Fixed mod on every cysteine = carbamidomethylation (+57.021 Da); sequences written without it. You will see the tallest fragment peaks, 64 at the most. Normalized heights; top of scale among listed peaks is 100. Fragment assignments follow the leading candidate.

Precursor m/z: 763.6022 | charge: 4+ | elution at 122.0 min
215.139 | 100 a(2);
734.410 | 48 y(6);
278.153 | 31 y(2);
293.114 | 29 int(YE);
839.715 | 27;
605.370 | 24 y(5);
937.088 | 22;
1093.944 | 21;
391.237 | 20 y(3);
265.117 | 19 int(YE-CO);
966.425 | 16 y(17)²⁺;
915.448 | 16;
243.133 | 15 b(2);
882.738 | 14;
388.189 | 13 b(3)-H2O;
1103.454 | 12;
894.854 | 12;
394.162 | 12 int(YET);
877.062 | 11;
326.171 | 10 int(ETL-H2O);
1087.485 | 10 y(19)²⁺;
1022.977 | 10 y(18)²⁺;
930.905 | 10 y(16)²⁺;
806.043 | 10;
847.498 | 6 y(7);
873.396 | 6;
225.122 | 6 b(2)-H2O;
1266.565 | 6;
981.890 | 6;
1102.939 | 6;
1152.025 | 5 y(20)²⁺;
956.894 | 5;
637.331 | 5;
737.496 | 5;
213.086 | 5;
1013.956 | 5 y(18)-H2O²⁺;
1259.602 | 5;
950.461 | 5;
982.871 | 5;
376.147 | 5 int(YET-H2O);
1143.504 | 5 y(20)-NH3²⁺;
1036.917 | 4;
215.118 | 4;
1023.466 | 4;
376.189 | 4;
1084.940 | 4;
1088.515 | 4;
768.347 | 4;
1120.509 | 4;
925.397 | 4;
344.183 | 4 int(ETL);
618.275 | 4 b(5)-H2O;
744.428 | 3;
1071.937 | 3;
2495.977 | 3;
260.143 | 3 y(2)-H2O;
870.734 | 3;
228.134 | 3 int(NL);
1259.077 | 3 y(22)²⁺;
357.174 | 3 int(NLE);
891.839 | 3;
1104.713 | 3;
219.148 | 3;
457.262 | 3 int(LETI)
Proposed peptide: EIYETLEEIADSCQSVANNLETIIMK plus a calcium ion in place of two protons (+37.947 Da), site not determined - 0.40

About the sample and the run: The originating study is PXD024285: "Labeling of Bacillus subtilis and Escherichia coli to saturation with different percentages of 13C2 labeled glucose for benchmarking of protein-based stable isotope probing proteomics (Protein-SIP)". Organisms in this study: Escherichia coli and Bacillus subtilis subsp. subtilis 6051-HGW. Sample conditions: strain: ATCC 6051; material: cells; medium: Bacillus minimal medium with glucose; treatment: glucose-2-13C labeling; dose: 0% 13C2 glucose (natural abundance). Proteins were cut into peptides with trypsin. Instrument: Q Exactive Plus; fragmentation: HCD.